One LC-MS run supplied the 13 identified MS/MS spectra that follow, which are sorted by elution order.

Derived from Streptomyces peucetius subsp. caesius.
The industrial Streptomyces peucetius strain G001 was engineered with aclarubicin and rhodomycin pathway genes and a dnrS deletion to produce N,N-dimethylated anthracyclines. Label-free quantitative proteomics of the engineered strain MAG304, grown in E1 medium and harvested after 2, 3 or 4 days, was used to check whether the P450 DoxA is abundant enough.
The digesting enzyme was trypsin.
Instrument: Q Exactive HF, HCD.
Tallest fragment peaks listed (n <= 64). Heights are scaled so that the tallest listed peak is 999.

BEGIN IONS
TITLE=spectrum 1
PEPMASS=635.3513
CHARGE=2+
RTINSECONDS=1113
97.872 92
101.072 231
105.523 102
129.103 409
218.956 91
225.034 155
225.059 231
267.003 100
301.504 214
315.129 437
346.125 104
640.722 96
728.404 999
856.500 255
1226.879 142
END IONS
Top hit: ADQVKPVTANAR
Estimated probability: 90%
Molecular formula: C53H92N18O18 | Precursor error: +3.4 ppm | Matched intensity: 53% | Protein's organism: Streptomyces peucetius | Order taken from the database: A1-Q3, P6-R12
Fragment assignments: 101.072 -> imm Q, 315.129 -> b_3, 728.404 -> y_7, 856.500 -> y_8

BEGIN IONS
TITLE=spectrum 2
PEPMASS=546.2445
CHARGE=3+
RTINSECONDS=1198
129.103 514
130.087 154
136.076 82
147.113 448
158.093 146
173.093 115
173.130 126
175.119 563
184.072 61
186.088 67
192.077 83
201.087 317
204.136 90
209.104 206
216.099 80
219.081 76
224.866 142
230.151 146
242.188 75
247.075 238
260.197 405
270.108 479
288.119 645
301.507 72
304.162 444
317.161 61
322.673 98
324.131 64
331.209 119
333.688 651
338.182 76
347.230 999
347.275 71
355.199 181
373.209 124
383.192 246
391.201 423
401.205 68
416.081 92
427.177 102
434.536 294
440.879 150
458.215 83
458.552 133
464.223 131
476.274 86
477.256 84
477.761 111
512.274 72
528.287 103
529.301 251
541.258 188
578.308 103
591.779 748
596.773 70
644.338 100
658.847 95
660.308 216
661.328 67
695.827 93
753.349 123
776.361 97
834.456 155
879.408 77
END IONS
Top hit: MDAHTNADDATRYR
Estimated probability: 99%
Molecular formula: C65H101N23O25S | Precursor error: +3.5 ppm | Matched intensity: 40% | Protein's organism: Streptomyces peucetius | Order taken from the database: M1-D2, N6-D8, A10-R12
Fragment assignments: 136.076 -> imm Y, 158.093 -> y_1-NH3, 175.119 -> y_1, 219.081 -> a_2, 247.075 -> b_2, 270.108 -> internal DAT-H2O, 288.119 -> internal DAT, 324.131 -> internal DAH, 333.688 -> y_5^2+, 338.182 -> y_2, 391.201 -> y_6^2+, 464.223 -> y_12^3+, 476.274 -> y_3-H2O, 477.256 -> y_3-NH3, 541.258 -> y_9^2+, 578.308 -> y_4-NH3, 591.779 -> y_10^2+, 660.308 -> y_11^2+, 695.827 -> y_12^2+

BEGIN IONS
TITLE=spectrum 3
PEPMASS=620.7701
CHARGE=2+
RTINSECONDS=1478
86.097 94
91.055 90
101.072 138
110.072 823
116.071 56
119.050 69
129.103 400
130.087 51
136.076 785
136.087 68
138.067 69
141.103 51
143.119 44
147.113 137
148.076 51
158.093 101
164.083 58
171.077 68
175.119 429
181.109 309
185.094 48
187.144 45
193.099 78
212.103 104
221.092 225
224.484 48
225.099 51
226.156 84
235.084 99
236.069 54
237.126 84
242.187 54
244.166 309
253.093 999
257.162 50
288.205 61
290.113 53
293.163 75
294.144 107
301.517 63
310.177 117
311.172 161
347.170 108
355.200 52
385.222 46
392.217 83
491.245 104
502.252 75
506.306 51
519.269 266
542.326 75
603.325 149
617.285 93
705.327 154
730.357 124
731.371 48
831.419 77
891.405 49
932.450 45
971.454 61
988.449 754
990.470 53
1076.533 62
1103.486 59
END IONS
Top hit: HDPADADWTGR
Estimated probability: 99%
Molecular formula: C52H73N17O19 | Precursor error: -1.0 ppm | Matched intensity: 40% | Protein's organism: Streptomyces peucetius | Order taken from the database: A4-D5, A6-D7, W8-G10
Fragment assignments: 110.072 -> imm H, 158.093 -> y_1-NH3, 175.119 -> y_1, 225.099 -> a_2, 235.084 -> b_2-H2O, 253.093 -> b_2, 519.269 -> y_4, 705.327 -> y_6, 891.405 -> y_8, 988.449 -> y_9, 1103.486 -> y_10

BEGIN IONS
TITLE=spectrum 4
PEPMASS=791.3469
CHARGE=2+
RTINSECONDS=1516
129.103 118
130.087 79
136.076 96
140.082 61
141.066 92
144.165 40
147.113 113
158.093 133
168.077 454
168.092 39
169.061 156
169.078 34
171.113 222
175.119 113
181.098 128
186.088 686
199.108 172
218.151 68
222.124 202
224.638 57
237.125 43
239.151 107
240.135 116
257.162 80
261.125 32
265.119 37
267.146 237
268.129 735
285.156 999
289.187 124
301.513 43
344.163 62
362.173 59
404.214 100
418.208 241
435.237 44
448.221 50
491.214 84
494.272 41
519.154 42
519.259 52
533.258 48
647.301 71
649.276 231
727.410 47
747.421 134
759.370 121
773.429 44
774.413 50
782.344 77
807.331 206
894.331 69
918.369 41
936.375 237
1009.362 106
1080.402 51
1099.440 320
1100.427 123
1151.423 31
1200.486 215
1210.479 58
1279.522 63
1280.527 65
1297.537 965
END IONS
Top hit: QGVPTYEC[Carbamidomethyl]NEDAAK
Estimated probability: 99%
Molecular formula: C65H100N18O26S | Precursor error: +1.0 ppm | Matched intensity: 78% | Protein's organism: Streptomyces peucetius | Order taken from the database: Q1-G2
Fragment assignments: 129.103 -> y_1-H2O, 130.087 -> y_1-NH3, 136.076 -> imm Y, 147.113 -> y_1, 158.093 -> a_2, 168.077 -> b_2-H2O, 169.061 -> b_2-NH3, 169.078 -> b_2-H2O M+1, 171.113 -> internal PT-CO, 181.098 -> internal PT-H2O, 186.088 -> b_2, 199.108 -> internal PT, 218.151 -> y_2, 237.125 -> internal TY-CO, 257.162 -> a_3, 265.119 -> internal TY, 267.146 -> b_3-H2O, 268.129 -> b_3-NH3, 285.156 -> b_3, 289.187 -> y_3, 344.163 -> internal PTY-H2O, 362.173 -> internal PTY, 404.214 -> y_4, 491.214 -> internal PTYE, 519.154 -> internal C[Carbamidomethyl]NED, 533.258 -> y_5, 647.301 -> y_6, 649.276 -> y_11^2+, 782.344 -> prec-H2O^2+, 807.331 -> y_7, 918.369 -> b_8-NH3, 936.375 -> y_8, 1099.440 -> y_9, 1200.486 -> y_10, 1279.522 -> y_11-H2O, 1280.527 -> y_11-H2O M+1, 1297.537 -> y_11

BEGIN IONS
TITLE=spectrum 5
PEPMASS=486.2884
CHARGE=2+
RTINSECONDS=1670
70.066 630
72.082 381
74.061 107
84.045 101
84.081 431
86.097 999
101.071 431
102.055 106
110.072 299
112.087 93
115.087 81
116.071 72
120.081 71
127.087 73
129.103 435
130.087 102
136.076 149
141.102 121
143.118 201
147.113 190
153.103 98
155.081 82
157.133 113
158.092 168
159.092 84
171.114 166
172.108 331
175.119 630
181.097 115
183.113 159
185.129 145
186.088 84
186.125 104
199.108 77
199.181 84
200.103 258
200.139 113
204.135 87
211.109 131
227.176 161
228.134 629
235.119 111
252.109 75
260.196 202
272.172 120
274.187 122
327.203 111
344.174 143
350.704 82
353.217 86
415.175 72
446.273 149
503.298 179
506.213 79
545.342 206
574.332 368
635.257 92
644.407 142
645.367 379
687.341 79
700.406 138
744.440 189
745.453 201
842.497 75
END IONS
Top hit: LNVAAGTAVR
Estimated probability: 99%
Molecular formula: C41H74N14O13 | Precursor error: +6.4 ppm | Matched intensity: 41% | Order taken from the database: L1-N2, T7-A8
Fragment assignments: 72.082 -> imm V, 74.061 -> imm T, 86.097 -> imm L/I, 112.087 -> imm R-NH3, 158.092 -> y_1-NH3, 175.119 -> y_1, 200.103 -> internal AAG, 200.139 -> a_2, 211.109 -> b_2-NH3, 228.134 -> b_2, 274.187 -> y_2, 327.203 -> b_3, 446.273 -> y_4, 503.298 -> y_5, 574.332 -> y_6, 645.367 -> y_7, 744.440 -> y_8

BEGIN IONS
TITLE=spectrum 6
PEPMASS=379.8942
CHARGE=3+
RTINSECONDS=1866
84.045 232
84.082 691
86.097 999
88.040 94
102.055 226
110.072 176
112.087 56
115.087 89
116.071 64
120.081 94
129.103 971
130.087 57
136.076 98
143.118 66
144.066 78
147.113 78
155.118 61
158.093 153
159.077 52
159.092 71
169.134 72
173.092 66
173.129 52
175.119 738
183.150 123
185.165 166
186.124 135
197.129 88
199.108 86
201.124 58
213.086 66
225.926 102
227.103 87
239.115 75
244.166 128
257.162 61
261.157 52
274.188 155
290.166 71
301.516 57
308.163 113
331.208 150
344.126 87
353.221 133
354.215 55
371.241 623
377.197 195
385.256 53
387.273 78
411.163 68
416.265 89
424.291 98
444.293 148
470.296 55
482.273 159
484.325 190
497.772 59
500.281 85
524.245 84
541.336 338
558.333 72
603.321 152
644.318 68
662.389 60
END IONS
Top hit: KLLDAPEPVR
Estimated probability: 99%
Molecular formula: C51H88N14O15 | Precursor error: +4.7 ppm | Matched intensity: 50% | Order taken from the database: K1-D4
Fragment assignments: 84.045 -> imm E-H2O, 84.082 -> imm K-NH3, 86.097 -> imm L/I, 88.040 -> imm D, 102.055 -> imm E, 112.087 -> imm R-NH3, 158.093 -> y_1-NH3, 169.134 -> b_3-H2O^2+, 175.119 -> y_1, 186.124 -> y_3^2+, 257.162 -> y_2-NH3, 274.188 -> y_2, 290.166 -> y_5-H2O^2+, 354.215 -> y_3-NH3, 371.241 -> y_3, 470.296 -> b_4, 482.273 -> b_9^2+, 500.281 -> y_4, 541.336 -> b_5

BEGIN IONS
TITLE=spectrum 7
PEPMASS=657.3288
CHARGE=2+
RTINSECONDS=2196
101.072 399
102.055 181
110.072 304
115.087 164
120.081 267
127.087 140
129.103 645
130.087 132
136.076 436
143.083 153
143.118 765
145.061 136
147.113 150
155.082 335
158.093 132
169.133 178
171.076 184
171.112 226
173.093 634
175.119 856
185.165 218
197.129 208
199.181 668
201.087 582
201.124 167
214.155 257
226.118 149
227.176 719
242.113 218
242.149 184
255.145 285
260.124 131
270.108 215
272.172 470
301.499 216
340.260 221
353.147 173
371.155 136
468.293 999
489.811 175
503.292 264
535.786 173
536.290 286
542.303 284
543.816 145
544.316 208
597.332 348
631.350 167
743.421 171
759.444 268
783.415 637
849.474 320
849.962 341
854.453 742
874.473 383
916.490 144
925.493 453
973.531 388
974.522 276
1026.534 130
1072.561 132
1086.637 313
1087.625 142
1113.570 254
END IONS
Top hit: AESTAAWEPVPR
Estimated probability: 99%
Molecular formula: C58H88N16O19 | Precursor error: +1.4 ppm | Matched intensity: 36% | Order taken from the database: A1-E2, P9-V10
Fragment assignments: 102.055 -> imm E, 158.093 -> y_1-NH3, 173.093 -> a_2, 175.119 -> y_1, 201.087 -> b_2, 255.145 -> y_2-NH3, 260.124 -> a_3, 270.108 -> b_3-H2O, 272.172 -> y_2, 371.155 -> b_4-H2O, 468.293 -> y_4, 597.332 -> y_5, 783.415 -> y_6, 854.453 -> y_7, 925.493 -> y_8, 1026.534 -> y_9, 1113.570 -> y_10

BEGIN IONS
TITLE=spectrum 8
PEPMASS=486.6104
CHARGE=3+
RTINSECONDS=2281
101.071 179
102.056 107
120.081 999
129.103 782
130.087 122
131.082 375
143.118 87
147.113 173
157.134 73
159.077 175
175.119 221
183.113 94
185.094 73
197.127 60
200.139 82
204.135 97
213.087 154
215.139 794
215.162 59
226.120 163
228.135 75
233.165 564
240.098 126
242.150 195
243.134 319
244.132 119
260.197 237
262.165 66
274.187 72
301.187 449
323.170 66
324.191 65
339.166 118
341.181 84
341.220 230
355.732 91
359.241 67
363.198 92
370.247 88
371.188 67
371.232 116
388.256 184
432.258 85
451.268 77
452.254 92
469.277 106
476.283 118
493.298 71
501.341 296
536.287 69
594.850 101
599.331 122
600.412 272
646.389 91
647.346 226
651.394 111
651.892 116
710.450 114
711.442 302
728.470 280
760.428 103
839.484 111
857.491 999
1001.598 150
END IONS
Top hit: FLPDKPLGGTGSLR
Estimated probability: 99%
Molecular formula: C66H108N18O19 | Precursor error: +3.8 ppm | Matched intensity: 30% | Protein's organism: Streptomyces peucetius | Order taken from the database: F1-L2, P3-D4, G8-T10, G11-L13
Fragment assignments: 120.081 -> imm F, 175.119 -> y_1, 228.135 -> internal LGG, 233.165 -> a_2, 341.181 -> b_6-NH3^2+, 432.258 -> y_4, 493.298 -> y_10^2+, 599.331 -> y_12^2+, 647.346 -> y_7, 760.428 -> y_8, 839.484 -> y_9-H2O, 857.491 -> y_9

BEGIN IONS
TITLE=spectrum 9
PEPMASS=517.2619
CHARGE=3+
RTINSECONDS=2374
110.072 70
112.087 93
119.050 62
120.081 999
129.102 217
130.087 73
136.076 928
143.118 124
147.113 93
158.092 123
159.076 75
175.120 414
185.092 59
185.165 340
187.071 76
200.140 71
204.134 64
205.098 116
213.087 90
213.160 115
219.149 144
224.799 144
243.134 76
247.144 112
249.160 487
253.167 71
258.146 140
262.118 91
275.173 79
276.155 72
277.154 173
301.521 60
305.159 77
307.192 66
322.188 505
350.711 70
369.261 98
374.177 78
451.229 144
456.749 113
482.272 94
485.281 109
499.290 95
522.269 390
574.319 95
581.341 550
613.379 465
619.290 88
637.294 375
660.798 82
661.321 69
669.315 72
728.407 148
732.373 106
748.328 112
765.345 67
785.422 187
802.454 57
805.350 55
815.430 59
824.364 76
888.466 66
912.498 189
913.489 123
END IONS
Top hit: VIRPDFGQDAEFR
Estimated probability: 90%
Molecular formula: C69H104N20O21 | Precursor error: -3.0 ppm | Matched intensity: 54% | Protein's organism: Streptomyces peucetius | Order taken from the database: V1-I2, P4-D5
Fragment assignments: 112.087 -> imm R-NH3, 120.081 -> imm F, 158.092 -> y_1-NH3, 159.076 -> internal DA-CO, 175.120 -> y_1, 185.092 -> internal PD-CO, 185.165 -> a_2, 187.071 -> internal DA, 205.098 -> internal FG, 213.087 -> internal PD, 213.160 -> b_2, 305.159 -> y_2-NH3, 322.188 -> y_2, 369.261 -> b_3, 374.177 -> y_6-H2O^2+, 451.229 -> y_3, 482.272 -> internal IRPD, 522.269 -> y_4, 581.341 -> b_5, 619.290 -> y_5-H2O, 637.294 -> y_5, 660.798 -> y_11-NH3^2+, 669.315 -> y_11^2+, 728.407 -> b_6, 748.328 -> y_6-NH3, 765.345 -> y_6, 785.422 -> b_7, 805.350 -> y_7-NH3, 913.489 -> b_8

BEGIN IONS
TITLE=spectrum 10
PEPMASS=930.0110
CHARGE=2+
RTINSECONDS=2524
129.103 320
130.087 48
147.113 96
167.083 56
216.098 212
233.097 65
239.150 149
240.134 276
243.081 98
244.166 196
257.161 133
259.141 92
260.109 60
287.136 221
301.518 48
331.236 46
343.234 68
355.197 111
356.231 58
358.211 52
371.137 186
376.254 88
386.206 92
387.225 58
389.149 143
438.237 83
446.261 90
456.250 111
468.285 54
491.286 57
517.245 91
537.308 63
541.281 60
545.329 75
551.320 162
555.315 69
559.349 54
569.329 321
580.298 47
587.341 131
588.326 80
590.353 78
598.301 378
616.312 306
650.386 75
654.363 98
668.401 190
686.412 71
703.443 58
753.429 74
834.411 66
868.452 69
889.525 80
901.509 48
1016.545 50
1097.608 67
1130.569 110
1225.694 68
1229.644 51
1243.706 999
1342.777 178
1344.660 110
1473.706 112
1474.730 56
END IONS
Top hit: EMQKVPSAVWIVDTKK
Estimated probability: 99%
Molecular formula: C84H139N21O24S | Precursor error: +2.8 ppm | Matched intensity: 47% | Protein's organism: Streptomyces peucetius | Order taken from the database: E1-Q3, P6-V9, T14-K15
Fragment assignments: 129.103 -> y_1-H2O, 130.087 -> y_1-NH3, 147.113 -> y_1, 233.097 -> a_2, 243.081 -> b_2-H2O, 355.197 -> internal VPSA, 356.231 -> internal QKV, 371.137 -> b_3-H2O, 376.254 -> y_3, 389.149 -> b_3, 491.286 -> y_4, 517.245 -> b_4, 541.281 -> internal PSAVW, 590.353 -> y_5, 598.301 -> b_5-H2O, 616.312 -> b_5, 654.363 -> internal PSAVWI, 686.412 -> y_6-NH3, 703.443 -> y_6, 889.525 -> y_7, 1225.694 -> y_11-H2O, 1243.706 -> y_11, 1342.777 -> y_12
Further peaks fit a co-eluting peptide: TGGAVEDVNDEQVVDAIK/2 at m/z 929.96, with 216.098 -> b_3, 287.136 -> b_4, 331.236 -> y_3, 386.206 -> b_5, 446.261 -> y_4, 545.329 -> y_5, 1130.569 -> y_10, 1229.644 -> y_11, 1344.660 -> y_12, 1473.706 -> y_13

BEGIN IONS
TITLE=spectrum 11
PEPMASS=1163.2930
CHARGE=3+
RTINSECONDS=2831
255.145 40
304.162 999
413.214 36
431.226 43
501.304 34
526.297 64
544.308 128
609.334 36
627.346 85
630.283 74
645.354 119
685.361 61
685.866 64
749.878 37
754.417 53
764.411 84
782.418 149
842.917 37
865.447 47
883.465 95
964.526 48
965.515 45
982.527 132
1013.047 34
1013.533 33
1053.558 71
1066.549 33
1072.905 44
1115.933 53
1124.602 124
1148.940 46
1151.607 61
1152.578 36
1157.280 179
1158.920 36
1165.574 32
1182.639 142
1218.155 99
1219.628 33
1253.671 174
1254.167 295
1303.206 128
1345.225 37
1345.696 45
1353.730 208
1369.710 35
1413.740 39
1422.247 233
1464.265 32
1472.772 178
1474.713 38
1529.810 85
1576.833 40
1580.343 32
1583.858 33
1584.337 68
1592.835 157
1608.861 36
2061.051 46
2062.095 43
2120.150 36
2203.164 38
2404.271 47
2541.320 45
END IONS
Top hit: GSKGTLTHTVAAPIEIVKGEEGVLNVTRPNDER
Estimated probability: 90%
Molecular formula: C149H251N45O51 | Precursor error: +4.0 ppm | Matched intensity: 82% | Protein's organism: Streptomyces peucetius | Order taken from the database: G1-T5, P13-E15, I16-K18, G19-E20, G22-R28, P29-D31, E32-R33
Fragment assignments: 255.145 -> b_3-H2O, 304.162 -> y_2, 413.214 -> b_5-H2O, 431.226 -> b_5, 526.297 -> b_6-H2O, 544.308 -> b_6, 627.346 -> b_7-H2O, 630.283 -> y_5, 645.354 -> b_7, 685.361 -> y_12^2+, 685.866 -> y_12^2+ M+1, 749.878 -> y_13^2+, 754.417 -> a_8, 764.411 -> b_8-H2O, 782.418 -> b_8, 842.917 -> y_15^2+, 865.447 -> b_9-H2O, 883.465 -> b_9, 964.526 -> b_10-H2O, 965.515 -> b_10-NH3, 982.527 -> b_10, 1013.047 -> y_18^2+, 1053.558 -> b_11, 1124.602 -> b_12, 1157.280 -> prec-H2O^3+, 1182.639 -> y_21^2+, 1218.155 -> y_22^2+, 1253.671 -> y_23^2+, 1254.167 -> y_23^2+ M+1, 1303.206 -> y_24^2+, 1345.225 -> y_25-NH3^2+, 1353.730 -> y_25^2+, 1369.710 -> y_12, 1413.740 -> y_26-NH3^2+, 1422.247 -> y_26^2+, 1464.265 -> y_27-NH3^2+, 1472.772 -> y_27^2+, 1583.858 -> b_31-H2O^2+, 1584.337 -> b_31-NH3^2+, 1592.835 -> b_31^2+

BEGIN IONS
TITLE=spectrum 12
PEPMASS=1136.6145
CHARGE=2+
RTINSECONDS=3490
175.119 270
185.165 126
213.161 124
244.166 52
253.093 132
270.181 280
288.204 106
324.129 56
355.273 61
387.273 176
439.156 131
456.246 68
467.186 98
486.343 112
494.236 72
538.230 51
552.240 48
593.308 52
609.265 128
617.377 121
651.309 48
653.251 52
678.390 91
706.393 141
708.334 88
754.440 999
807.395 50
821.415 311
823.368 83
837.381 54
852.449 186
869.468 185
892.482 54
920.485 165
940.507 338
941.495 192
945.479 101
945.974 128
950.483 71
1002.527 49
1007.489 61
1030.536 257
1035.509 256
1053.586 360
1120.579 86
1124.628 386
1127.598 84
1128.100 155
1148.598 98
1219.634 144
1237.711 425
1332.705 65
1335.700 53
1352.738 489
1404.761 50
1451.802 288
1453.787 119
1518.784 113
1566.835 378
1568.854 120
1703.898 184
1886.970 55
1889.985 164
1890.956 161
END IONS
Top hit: IVGIGEHDVDLALADHMVVLR
Estimated probability: 99%
Molecular formula: C100H166N28O30S | Precursor error: +4.4 ppm | Matched intensity: 79% | Order taken from the database: I1-V2, G5-E6
Fragment assignments: 175.119 -> y_1, 185.165 -> a_2, 213.161 -> b_2, 253.093 -> internal HD, 270.181 -> b_3, 288.204 -> y_2, 324.129 -> internal GEH, 387.273 -> y_3, 439.156 -> internal GEHD, 467.186 -> internal HDVD, 486.343 -> y_4, 617.377 -> y_5, 678.390 -> a_7, 706.393 -> b_7, 754.440 -> y_6, 821.415 -> b_8, 852.449 -> y_15^2+, 869.468 -> y_7, 920.485 -> b_9, 940.507 -> y_8, 945.479 -> y_17^2+, 945.974 -> y_17^2+ M+1, 1030.536 -> y_19^2+, 1035.509 -> b_10, 1053.586 -> y_9, 1124.628 -> y_10, 1127.598 -> prec-H2O^2+, 1128.100 -> prec-NH3^2+, 1148.598 -> b_11, 1219.634 -> b_12, 1237.711 -> y_11, 1335.700 -> y_12-NH3, 1352.738 -> y_12, 1451.802 -> y_13, 1518.784 -> b_15, 1566.835 -> y_14, 1703.898 -> y_15

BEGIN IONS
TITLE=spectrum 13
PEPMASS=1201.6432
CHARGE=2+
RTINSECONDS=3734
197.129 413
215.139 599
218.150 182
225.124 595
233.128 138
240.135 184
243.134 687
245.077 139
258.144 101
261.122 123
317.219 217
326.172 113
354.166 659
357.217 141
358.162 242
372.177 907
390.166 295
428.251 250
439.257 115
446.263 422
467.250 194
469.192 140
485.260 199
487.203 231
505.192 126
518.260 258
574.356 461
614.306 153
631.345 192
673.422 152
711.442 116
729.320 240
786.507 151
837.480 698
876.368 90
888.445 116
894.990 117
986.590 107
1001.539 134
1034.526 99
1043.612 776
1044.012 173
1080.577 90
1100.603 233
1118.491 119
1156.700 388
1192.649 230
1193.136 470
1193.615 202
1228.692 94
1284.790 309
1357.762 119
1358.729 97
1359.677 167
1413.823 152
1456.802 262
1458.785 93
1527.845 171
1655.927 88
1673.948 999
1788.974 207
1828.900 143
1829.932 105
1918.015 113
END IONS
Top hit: EIELEDPYEKIGAELVKEVAK
Estimated probability: 99%
Molecular formula: C108H176N24O37 | Precursor error: +3.8 ppm | Matched intensity: 78% | Protein's organism: Streptomyces peucetius | Order taken from the database: E1-I2, P7-Y8, A13-E14, A20-K21
Fragment assignments: 215.139 -> a_2, 218.150 -> y_2, 225.124 -> b_2-H2O, 233.128 -> internal PY-CO, 240.135 -> internal EK-H2O, 243.134 -> b_2, 245.077 -> internal ED, 258.144 -> internal EK, 261.122 -> internal PY, 317.219 -> y_3, 354.166 -> b_3-H2O, 358.162 -> internal LED, 372.177 -> b_3, 390.166 -> internal PYE, 428.251 -> y_4-H2O, 446.263 -> y_4, 467.250 -> b_4-H2O, 485.260 -> b_4, 487.203 -> internal ELED, 505.192 -> internal EDPY, 518.260 -> internal PYEK, 574.356 -> y_5, 614.306 -> b_5, 631.345 -> internal PYEKI, 673.422 -> y_6, 786.507 -> y_7, 837.480 -> y_15^2+, 894.990 -> y_16^2+, 986.590 -> y_9, 1034.526 -> b_18-H2O^2+, 1043.612 -> y_10, 1080.577 -> y_19^2+, 1118.491 -> b_9, 1156.700 -> y_11, 1193.136 -> prec-NH3^2+, 1284.790 -> y_12, 1359.677 -> b_11, 1413.823 -> y_13, 1655.927 -> y_15-H2O, 1673.948 -> y_15, 1788.974 -> y_16, 1918.015 -> y_17